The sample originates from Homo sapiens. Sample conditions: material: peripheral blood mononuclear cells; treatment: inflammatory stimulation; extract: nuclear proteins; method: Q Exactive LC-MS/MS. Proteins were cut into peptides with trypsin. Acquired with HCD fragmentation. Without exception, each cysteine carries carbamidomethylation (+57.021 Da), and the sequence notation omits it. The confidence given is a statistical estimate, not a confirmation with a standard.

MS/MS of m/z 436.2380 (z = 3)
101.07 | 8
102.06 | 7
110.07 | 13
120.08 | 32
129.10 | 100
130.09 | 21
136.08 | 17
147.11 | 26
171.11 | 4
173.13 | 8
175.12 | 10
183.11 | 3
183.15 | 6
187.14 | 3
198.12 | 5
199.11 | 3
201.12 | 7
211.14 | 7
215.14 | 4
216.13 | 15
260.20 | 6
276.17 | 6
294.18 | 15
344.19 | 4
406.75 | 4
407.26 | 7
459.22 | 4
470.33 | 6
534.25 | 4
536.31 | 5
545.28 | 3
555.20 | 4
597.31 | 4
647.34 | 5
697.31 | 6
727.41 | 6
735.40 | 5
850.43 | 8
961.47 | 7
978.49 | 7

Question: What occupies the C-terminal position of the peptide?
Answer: Lysine [K].

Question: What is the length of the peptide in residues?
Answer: Number of residues: 11.

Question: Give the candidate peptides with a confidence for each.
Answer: ISKQDAQELFK (prob. 0.99)

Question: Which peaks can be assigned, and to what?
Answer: [(129.10, "y1-H2O"), (120.08, "imm. F"), (147.11, "y1"), (130.09, "y1-NH3"), (294.18, "y2"), (850.43, "y7"), (101.07, "imm. Q"), (173.13, "a2"), (201.12, "b2"), (102.06, "imm. E"), (961.47, "y8-NH3"), (978.49, "y8"), (407.26, "y3"), (276.17, "y2-H2O"), (536.31, "y4"), (735.40, "y6"), (647.34, "y5-NH3"), (597.31, "y10²⁺"), (459.22, "SKQD internal"), (344.19, "SKQ internal"), (545.28, "y9-NH3²⁺"), (183.11, "b2-H2O")]

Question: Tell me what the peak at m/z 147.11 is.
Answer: Ion: y1. m/z: 147.11. Corresponds to the last residue (K), charge 1+.